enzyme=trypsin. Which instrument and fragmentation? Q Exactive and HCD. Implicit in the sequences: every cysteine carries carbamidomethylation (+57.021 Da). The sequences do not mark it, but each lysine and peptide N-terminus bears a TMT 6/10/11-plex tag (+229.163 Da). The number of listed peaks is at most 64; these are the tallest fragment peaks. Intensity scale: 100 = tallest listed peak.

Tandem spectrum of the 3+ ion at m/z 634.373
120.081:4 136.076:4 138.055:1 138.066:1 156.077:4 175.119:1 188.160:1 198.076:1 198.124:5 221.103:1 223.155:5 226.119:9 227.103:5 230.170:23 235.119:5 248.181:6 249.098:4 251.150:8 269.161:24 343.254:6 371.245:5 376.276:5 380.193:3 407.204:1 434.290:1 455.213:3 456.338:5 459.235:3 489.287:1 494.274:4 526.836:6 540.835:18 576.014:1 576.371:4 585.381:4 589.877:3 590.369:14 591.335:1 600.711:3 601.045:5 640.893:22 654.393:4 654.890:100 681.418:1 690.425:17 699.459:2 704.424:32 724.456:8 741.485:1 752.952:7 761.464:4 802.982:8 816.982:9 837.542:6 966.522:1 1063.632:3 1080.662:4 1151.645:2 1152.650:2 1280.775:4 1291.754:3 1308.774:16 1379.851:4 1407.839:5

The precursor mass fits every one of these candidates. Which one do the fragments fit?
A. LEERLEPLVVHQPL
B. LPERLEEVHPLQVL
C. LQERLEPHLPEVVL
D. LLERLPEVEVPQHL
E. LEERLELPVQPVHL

Select D (LLERLPEVEVPQHL).

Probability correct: 0.99
Annotated peaks: 269.161 y2 +HL, 494.274 y4 +PQ, 343.254 b1 +L, 456.338 b2 +L, 585.381 b3 +E, 741.485 b4 +R, 371.245 b4(2+), 1080.662 b7 +LPE, 540.835 b7(2+), 590.369 b8(2+) +V, 1308.774 b9 +E, 654.890 b9(2+), 1407.839 b10 +V, 704.424 b10(2+), 752.952 b11(2+) +P, 816.982 b12(2+) +Q, 251.150 y2-18, 380.193 y3-17, 724.456 b4-17, 837.542 b5-17, 1063.632 b7-17, 1291.754 b9-17, 1280.775 a9, 1379.851 a10, 198.124 int. PQ-28, 226.119 int. PQ, 227.103 int. PE, 455.213 int. PEVE, 230.170 intact tag